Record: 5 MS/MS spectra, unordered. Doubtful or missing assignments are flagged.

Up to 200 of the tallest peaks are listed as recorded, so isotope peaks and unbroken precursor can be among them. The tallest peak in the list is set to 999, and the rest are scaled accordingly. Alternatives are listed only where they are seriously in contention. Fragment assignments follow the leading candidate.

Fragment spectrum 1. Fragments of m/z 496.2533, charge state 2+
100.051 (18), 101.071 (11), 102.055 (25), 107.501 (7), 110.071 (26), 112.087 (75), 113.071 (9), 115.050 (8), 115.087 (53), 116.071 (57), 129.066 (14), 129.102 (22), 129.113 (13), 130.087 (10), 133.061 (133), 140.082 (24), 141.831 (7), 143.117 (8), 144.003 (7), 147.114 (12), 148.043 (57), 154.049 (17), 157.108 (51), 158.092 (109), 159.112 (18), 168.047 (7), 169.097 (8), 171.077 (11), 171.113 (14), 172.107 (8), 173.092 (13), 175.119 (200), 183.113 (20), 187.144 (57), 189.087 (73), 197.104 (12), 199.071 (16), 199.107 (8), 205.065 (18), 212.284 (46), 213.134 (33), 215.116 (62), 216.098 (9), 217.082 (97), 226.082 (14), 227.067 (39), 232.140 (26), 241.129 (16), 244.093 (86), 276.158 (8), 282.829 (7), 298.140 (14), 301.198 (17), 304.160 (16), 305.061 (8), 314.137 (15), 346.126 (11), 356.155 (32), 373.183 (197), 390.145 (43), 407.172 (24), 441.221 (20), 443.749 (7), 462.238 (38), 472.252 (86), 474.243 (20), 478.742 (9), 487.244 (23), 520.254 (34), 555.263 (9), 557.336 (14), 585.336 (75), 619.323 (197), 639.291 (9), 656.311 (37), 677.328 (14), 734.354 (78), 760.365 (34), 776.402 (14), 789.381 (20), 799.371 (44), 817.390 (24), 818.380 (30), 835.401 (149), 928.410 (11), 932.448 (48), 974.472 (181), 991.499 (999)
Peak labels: nothing assigned
Top hit: unidentified
Observed mass: 990.492 Da

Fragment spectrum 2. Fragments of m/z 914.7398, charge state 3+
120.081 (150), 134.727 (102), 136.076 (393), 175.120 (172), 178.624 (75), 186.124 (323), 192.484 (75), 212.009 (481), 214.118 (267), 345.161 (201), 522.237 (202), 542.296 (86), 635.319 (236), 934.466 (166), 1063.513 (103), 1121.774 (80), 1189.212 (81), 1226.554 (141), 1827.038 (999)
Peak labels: y1 +R at 175.120 | y4 +MSE at 522.237 | y5 +I at 635.319 | y8 +DAI at 934.466 | y9 +E at 1063.513 | y10 +Y at 1226.554 | b2 +NV at 214.118 | b3 +M at 345.161 | a2 at 186.124 | Imm-F at 120.081 | Imm-Y at 136.076
Top hit: NVMVGFMTWDGYNYEDAIIMSER with an M+1 precursor (prob. 90%)
Mods: none; Bond coverage: 8 of 22; Observed mass: 2741.198 Da (M+1 peak)

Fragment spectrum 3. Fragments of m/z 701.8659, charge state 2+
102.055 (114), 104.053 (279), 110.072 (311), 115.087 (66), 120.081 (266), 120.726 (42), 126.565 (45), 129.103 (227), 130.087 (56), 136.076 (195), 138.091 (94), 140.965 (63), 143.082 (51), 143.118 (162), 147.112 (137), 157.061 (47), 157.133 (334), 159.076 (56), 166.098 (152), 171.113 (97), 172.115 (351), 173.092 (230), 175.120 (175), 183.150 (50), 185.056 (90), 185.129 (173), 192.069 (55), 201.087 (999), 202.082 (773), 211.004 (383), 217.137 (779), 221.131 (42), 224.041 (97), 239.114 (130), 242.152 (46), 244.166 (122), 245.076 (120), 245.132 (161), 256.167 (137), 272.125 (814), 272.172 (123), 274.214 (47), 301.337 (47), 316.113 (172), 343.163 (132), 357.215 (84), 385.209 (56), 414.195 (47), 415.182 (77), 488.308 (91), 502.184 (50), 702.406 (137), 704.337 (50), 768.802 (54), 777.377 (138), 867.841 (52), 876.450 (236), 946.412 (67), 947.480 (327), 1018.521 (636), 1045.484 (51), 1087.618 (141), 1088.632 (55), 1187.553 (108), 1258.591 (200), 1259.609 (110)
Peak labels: nothing assigned
Top hit: not identified
Observed mass: 1401.717 Da

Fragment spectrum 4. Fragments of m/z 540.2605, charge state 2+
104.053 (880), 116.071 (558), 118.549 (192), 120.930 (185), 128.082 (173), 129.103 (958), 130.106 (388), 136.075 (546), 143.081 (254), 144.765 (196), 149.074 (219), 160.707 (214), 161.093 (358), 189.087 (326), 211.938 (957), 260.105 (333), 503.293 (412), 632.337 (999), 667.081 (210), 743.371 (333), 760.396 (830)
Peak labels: y4 at 503.293 | y5 +E at 632.337 | y6 +Q at 760.396 | b2 +ST at 189.087 | y6-17 at 743.371 | a2 at 161.093 | internal MQ at 260.105 | Imm-M at 104.053
Top hit: STMQELNSR[Methyl] (prob. 70%); alternatively STMQE[Methyl]LNSR (prob. 15%)
Observed mass: 1078.506 Da

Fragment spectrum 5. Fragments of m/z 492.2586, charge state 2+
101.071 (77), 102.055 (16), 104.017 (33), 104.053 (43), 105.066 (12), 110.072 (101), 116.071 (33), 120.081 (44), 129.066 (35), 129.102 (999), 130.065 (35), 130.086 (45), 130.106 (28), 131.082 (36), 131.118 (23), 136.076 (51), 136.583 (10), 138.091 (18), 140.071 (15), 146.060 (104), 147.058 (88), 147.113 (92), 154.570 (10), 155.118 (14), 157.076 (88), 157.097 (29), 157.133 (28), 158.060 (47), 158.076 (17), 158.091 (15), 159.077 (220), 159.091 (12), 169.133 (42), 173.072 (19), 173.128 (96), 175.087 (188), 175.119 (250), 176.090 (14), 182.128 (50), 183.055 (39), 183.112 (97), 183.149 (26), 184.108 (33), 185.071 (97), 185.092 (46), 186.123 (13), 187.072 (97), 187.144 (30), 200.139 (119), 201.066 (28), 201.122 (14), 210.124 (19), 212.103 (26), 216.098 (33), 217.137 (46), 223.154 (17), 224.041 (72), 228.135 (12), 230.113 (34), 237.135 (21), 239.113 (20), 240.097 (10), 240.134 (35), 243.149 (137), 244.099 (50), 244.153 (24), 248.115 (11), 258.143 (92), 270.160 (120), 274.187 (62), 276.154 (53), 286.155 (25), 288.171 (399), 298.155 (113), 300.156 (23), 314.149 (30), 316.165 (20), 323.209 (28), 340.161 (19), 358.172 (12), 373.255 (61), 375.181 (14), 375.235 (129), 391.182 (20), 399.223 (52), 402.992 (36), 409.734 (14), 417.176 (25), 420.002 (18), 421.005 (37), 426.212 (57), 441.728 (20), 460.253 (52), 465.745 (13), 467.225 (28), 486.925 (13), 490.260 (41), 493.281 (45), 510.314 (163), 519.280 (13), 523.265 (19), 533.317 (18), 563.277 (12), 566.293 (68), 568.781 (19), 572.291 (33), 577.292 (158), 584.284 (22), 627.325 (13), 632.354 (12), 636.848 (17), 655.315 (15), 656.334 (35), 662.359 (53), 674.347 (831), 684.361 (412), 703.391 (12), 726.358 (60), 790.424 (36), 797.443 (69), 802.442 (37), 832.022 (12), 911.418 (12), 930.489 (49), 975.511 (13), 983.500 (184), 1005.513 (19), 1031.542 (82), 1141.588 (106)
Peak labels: y1 +R at 175.119 | y2 +V at 274.187 | y3 +V at 373.255 | y4 +H at 510.314 | y5 +C[+71.0371] at 684.361 | y6 +I at 797.443 | y6^2 at 399.223 | b2 +DA at 187.072 | b3 +I at 300.156 | y1-17 at 158.091 | a2 at 159.077 | Imm-H at 110.072
Top hit: DAIC[+71.0371]HVVR (prob. 90%)
Observed mass: 982.503 Da

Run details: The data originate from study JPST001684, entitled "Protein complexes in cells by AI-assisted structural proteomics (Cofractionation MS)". The sample material stems from Bacillus subtilis subsp. subtilis str. 168. Enzyme used for proteolysis: trypsin. Instrument for these spectra: Q Exactive.